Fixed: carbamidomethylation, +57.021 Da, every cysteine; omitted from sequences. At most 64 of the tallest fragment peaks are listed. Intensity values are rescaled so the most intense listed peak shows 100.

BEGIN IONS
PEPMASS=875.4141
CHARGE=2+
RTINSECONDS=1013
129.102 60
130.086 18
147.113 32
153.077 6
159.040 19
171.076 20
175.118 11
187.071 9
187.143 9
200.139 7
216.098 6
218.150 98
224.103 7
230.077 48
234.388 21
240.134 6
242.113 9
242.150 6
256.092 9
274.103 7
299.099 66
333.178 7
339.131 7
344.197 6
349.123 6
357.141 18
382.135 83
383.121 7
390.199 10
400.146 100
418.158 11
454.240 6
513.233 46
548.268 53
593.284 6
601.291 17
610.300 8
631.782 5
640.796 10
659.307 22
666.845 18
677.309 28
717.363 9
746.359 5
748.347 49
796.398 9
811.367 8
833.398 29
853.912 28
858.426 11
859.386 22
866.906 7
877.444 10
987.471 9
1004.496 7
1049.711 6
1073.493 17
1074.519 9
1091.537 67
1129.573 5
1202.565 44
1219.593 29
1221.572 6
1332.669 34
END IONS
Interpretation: [+43.0058]-DASTLQSQKAEGTGDAK
Match confidence: 0.99
Modified residues: carbamylation on the N-terminus
Elemental formula: C69H116N22O31
Theoretical neutral mass: 1748.8177 Da
Bond coverage: 14 of 16
From protein: High mobility group nucleosome-binding domain-containing protein 4 (HMGN4, O00479)
Measured neutral mass: 1748.814 Da
Stretches of unproven order: Q8-K9, G12-T13
Fragment matches: 400.15 [b4-H2O], 218.15 [y2], 1091.54 [y11], 299.10 [b3-H2O], 129.10 [y1-H2O], 548.27 [y6], 748.35 [y8], 230.08 [b2], 513.23 [b5-H2O], 1202.57 [b11], 1332.67 [y13], 147.11 [y1], 1219.59 [y12], 677.31 [y7], 659.31 [b6], 159.04 [b1], 666.85 [y13^2], 130.09 [y1-NH3], 601.29 [y12-H2O^2], 858.43 [y9-H2O], 418.16 [b4], 390.20 [y4], 1074.52 [y11-NH3], 256.09 [int TGD-H2O], 987.47 [y10-NH3], 717.36 [y14^2], 796.40 [y16^2], 187.07 [int EG], 610.30 [y12^2], 1004.50 [y10], 866.91 [precursor-NH3^2], 333.18 [y3], 274.10 [int TGD], 200.14 [y2-H2O], 216.10 [int QS], 242.15 [int LQ]

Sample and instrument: The sample was sourced from Homo sapiens. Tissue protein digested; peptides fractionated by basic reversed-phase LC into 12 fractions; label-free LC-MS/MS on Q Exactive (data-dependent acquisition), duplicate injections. The proteins had been digested by trypsin. Fragmented by HCD.